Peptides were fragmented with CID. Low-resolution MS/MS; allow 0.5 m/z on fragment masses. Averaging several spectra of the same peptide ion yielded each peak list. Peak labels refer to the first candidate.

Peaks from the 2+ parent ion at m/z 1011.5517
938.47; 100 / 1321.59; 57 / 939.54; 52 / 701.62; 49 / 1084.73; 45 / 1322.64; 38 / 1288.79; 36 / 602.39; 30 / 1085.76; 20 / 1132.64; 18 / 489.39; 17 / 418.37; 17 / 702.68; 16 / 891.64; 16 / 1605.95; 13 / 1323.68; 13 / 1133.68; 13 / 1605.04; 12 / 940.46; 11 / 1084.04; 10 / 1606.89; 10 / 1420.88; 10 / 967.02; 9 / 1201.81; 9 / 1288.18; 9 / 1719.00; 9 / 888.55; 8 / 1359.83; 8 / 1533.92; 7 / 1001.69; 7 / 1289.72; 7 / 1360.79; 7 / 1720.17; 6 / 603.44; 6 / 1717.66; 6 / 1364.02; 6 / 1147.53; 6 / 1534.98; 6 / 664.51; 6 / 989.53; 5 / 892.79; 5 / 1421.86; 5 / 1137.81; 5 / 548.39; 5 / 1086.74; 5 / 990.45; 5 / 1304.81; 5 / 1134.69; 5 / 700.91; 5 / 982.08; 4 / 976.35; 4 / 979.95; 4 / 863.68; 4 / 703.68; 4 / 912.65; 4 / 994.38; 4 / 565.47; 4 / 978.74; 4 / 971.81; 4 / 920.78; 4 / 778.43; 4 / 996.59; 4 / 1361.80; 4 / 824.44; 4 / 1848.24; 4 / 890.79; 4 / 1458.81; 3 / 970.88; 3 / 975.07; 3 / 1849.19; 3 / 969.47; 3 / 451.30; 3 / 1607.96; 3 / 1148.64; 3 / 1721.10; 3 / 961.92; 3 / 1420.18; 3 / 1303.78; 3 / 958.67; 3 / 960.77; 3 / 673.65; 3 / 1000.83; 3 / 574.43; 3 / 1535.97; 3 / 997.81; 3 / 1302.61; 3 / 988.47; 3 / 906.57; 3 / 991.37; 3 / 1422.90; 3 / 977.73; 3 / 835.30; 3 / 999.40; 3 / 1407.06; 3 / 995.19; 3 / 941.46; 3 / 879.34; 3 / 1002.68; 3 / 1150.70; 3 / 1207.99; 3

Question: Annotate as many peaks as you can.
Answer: y8 938.47, y12 1321.59, y14 1533.92, y15 1605.04, b1 418.37, b2 489.39, b3 602.39, b4 701.62, b6 912.65, b8 1084.73, b15 1848.24, y7-NH3 824.44, y12-H2O 1303.78, a3 574.43, a4 673.65, y13 or b12-H2O 1420.88, b3 isotope 603.44, b4 isotope 702.68, y8 isotope 939.54, b8 isotope 1085.76, y12 isotope 1322.64, y14 isotope 1534.98, y15 isotope 1605.95, b15 isotope 1849.19

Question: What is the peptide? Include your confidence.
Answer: [iTRAQ8plex]-LALVPNGDPSGLFFDR (very high)

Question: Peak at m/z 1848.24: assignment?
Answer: m/z 1848.24 is labelled b15, which refers to the first 15 residues (LALVPNGDPSGLFFD), charge 1+.

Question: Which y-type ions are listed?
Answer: y8, y12, y14 and y15.